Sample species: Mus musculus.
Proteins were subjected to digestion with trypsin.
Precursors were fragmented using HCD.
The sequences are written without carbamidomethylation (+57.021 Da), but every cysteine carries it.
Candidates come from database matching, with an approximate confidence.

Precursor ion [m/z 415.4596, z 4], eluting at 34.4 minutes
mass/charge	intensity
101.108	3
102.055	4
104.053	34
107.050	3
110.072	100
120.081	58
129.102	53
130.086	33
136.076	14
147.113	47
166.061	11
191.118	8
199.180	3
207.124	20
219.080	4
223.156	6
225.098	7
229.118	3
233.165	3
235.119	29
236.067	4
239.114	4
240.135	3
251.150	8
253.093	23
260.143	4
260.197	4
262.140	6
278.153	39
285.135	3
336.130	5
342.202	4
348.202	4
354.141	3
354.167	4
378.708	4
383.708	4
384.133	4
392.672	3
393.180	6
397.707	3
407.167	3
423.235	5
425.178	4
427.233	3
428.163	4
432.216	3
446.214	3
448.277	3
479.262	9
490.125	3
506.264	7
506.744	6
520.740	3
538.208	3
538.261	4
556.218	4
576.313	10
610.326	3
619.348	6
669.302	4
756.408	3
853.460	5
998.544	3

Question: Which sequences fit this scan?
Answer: MDHTAIHPHLLDMK 99%

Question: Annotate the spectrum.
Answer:
110.07  H immonium
129.10  y1-H2O
147.11  y1
278.15  y2
104.05  M immonium
130.09  y1-NH3
235.12  internal HP
253.09  internal DH
207.12  internal HP-CO
576.31  internal PHLLD
479.26  internal HLLD
251.15  internal IH
506.26  y4
225.10  internal DH-CO
223.16  internal IH-CO
393.18  y3
619.35  y5
423.24  internal HTAI
853.46  y7
336.13  internal DHT-H2O
260.14  y2-H2O
219.08  a2
239.11  internal HT
342.20  internal LLD
348.20  internal IHP
384.13  b3
425.18  internal DHTA
556.22  b5
669.30  b6
378.71  y6++
538.21  b5-H2O
520.74  b9++
101.11  K immonium
229.12  internal LD
427.23  y7++
756.41  y6
354.14  internal DHT

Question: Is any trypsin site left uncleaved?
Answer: Missed sites: 0.

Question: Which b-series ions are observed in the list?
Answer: b3, b5, b6 and b9.

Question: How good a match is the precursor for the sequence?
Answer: Expected m/z 415.4590; deviation +1.5 ppm.